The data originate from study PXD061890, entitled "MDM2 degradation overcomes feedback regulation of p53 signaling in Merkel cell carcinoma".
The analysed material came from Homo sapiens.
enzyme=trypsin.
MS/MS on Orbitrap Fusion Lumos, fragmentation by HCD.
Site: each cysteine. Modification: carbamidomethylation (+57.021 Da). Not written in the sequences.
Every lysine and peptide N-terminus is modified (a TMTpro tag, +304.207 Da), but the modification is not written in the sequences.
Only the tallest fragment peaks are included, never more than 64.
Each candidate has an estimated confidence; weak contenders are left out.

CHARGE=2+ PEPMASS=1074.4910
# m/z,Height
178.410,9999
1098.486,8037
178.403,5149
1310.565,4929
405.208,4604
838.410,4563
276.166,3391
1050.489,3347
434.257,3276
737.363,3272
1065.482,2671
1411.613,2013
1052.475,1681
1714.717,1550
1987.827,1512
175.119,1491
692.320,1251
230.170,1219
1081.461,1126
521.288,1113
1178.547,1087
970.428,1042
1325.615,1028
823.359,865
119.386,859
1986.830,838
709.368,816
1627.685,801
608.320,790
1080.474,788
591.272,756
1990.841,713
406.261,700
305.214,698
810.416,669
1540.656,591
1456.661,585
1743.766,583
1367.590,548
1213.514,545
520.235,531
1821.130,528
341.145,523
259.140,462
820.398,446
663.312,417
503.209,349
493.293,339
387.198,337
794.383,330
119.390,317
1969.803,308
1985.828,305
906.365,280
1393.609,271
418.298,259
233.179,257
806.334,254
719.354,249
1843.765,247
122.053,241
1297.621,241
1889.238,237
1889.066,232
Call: ESSETPDQFMTADETR (confident)
PTMs: only the fixed ones | Chemical formula: C82[13C]7H139N21[15N]2O36S | Calculated mass: 2146.9649 Da | Precursor mass error: +1.2 ppm | Explained intensity: 70% | Bonds covered: 15 of 15 | From protein: CD44 antigen (CD44, P16070) | Location: 716-731 | Protein's organism: Homo sapiens | Observed mass: 2146.967 Da
Peak assignments: y1+ = 175.119 | y2+ = 276.166 | y3+ = 405.208 | y4+ = 520.235 | y5+ = 591.272 | y6+ = 692.320 | y7+ = 823.359 | y8+ = 970.428 | y9+ = 1098.486 | y10+ = 1213.514 | y11+ = 1310.565 | y12+ = 1411.613 | y13+ = 1540.656 | y14+ = 1627.685 | y15+ = 1714.717 | b1+ = 434.257 | b2+ = 521.288 | b3+ = 608.320 | b4+ = 737.363 | b5+ = 838.410 | b7+ = 1050.489 | b8+ = 1178.547 | b9+ = 1325.615 | b10+ = 1456.661 | b13+ = 1743.766 | y2-NH3+ = 259.140 | y3-H2O+ = 387.198 | y4-NH3+ = 503.209 | y7-NH3+ = 806.334 | y9-H2O+ = 1080.474 | y9-NH3+ = 1081.461 | y12-H2O+ = 1393.609 | b4-H2O+ = 719.354 | b5-H2O+ = 820.398 | a1+ = 406.261 | a2+ = 493.293 | a4+ = 709.368 | a5+ = 810.416 | a9+ = 1297.621 | precursor-H2O++ = 1065.482 | int. PDQ = 341.145 | whole tag = 305.214